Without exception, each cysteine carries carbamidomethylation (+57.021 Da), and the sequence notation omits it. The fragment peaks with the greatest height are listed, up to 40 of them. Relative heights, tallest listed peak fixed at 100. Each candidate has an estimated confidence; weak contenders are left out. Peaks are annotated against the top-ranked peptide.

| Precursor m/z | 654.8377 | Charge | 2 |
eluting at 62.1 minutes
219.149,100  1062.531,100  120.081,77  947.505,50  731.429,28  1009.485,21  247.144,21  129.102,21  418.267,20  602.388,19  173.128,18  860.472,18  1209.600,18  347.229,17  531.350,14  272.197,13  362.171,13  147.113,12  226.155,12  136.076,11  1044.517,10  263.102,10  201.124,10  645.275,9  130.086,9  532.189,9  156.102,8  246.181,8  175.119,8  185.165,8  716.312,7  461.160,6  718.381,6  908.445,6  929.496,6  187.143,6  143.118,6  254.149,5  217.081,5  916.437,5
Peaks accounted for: y1 +K (147.11) | y2 +V (246.18) | y3 +T (347.23) | y4 +A (418.27) | y5 +L (531.35) | y6 +A (602.39) | y7 +E (731.43) | y8 +E (860.47) | y9 +S (947.51) | y10 +D (1062.53) | y11 +F (1209.60) | b2 +VF (247.14) | b3 +D (362.17) | y1-H2O (129.10) | y1-NH3 (130.09) | y9-H2O (929.50) | y10-H2O (1044.52) | a2 (219.15) | internal TV-CO (173.13) | internal TV (201.12) | internal SE (217.08) | internal FD (263.10) | imm. F (120.08)
Rank 1: VFDSEEALATVK
ID confidence: 99%
Other contenders: nothing close
Mods: none; Precursor error: -0.0 ppm; Precursor neutral mass: 1307.661 Da; Order not fixed by the main ion series: none

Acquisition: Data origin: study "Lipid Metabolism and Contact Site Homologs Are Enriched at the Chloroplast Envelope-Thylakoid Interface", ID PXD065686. The specimen is from Lathyrus oleraceus. Sample conditions: material: chloroplast membrane fraction; extract: sucrose gradient membrane fraction, in-gel tryptic digest. Proteins were digested with trypsin. Acquisition instrument: Orbitrap Eclipse.